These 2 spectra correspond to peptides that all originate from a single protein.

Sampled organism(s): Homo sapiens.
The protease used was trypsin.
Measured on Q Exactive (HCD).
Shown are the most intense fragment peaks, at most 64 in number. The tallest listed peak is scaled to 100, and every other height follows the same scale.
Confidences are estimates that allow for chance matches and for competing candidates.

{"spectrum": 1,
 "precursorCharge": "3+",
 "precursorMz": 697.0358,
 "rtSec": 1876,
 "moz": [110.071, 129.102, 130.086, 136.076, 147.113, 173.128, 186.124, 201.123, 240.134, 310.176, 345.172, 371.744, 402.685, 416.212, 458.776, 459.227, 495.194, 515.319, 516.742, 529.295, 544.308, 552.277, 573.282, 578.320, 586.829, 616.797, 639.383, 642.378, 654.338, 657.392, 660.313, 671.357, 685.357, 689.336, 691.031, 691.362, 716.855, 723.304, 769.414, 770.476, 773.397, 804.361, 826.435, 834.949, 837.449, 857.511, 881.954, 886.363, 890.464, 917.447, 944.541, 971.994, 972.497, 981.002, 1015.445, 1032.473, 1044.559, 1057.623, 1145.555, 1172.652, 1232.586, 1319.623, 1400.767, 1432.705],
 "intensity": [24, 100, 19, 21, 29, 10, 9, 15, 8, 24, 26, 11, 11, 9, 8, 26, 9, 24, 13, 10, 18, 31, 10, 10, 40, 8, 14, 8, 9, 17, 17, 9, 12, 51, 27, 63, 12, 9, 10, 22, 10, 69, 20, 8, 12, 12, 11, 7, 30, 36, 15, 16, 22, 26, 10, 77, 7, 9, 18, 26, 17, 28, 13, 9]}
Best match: KGTEKLLSSLDIDHNQYK
Chance of being right: 0.99
Explained peaks: imm(H) 110.071 | y1-H2O 129.102 | y1-NH3 130.086 | imm(Y) 136.076 | y1 147.113 | internal-LS-CO 173.128 | b2 186.124 | internal-LS 201.123 | y2 310.176 | y5^2 345.172 | y6^2 402.685 | b4 416.212 | y7^2 459.227 | internal-DHNQ 495.194 | y8^2 516.742 | b5 544.308 | y4 552.277 | y9^2 573.282 | b11-NH3^2 578.320 | b11^2 586.829 | y10^2 616.797 | b6-H2O 639.383 | y17^3 654.338 | b6 657.392 | y11^2 660.313 | y5 689.336 | parent-H2O^3 691.031 | parent-NH3^3 691.362 | y12^2 716.855 | b14^2 769.414 | b7 770.476 | y13^2 773.397 | y6 804.361 | b15^2 826.435 | y14^2 837.449 | b8 857.511 | b16-NH3^2 881.954 | b16^2 890.464 | y7 917.447 | b9 944.541 | b17^2 971.994 | y17-NH3^2 972.497 | y17^2 981.002 | y8-NH3 1015.445 | y8 1032.473 | b10 1057.623 | y9 1145.555 | b11 1172.652 | y10 1232.586 | y11 1319.623 | b13 1400.767 | y12 1432.705

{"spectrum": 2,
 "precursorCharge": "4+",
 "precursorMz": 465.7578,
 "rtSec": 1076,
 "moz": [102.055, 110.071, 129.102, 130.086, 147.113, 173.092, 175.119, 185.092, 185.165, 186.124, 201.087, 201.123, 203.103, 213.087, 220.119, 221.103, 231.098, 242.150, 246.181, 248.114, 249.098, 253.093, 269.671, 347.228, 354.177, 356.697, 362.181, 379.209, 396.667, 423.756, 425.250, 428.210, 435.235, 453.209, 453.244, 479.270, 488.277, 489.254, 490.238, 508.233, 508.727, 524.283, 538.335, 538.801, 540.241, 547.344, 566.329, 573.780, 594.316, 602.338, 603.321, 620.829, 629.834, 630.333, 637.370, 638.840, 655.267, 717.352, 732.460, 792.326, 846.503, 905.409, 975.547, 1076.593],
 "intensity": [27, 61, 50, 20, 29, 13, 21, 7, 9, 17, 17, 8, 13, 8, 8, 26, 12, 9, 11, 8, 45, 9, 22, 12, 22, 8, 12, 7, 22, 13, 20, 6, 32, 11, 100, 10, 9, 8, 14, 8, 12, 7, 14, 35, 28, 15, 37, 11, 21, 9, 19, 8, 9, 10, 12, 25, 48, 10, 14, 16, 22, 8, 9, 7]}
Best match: EGGKVIAETENGKTVTVK
Chance of being right: 0.99
Explained peaks: a1 102.055 | y1-H2O 129.102 | y1-NH3 130.086 | y1 147.113 | internal-AE-CO 173.092 | internal-GK 186.124 | internal-AE 201.087 | internal-TV 201.123 | internal-ET-CO 203.103 | internal-ET-H2O 213.087 | internal-ET 231.098 | y2 246.181 | y3 347.228 | b4-H2O 354.177 | y8^2 423.756 | b5-H2O 453.244 | y9-H2O^2 479.270 | y9^2 488.277 | y10^2 538.801 | y5 547.344 | b6-H2O 566.329 | y11-H2O^2 594.316 | y11^2 603.321 | y12-H2O^2 629.834 | y12-NH3^2 630.333 | b7-H2O 637.370 | y12^2 638.840 | y7 732.460 | y8 846.503 | y9 975.547 | y10 1076.593

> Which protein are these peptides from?
Myosin-6 (MYH6, P13533).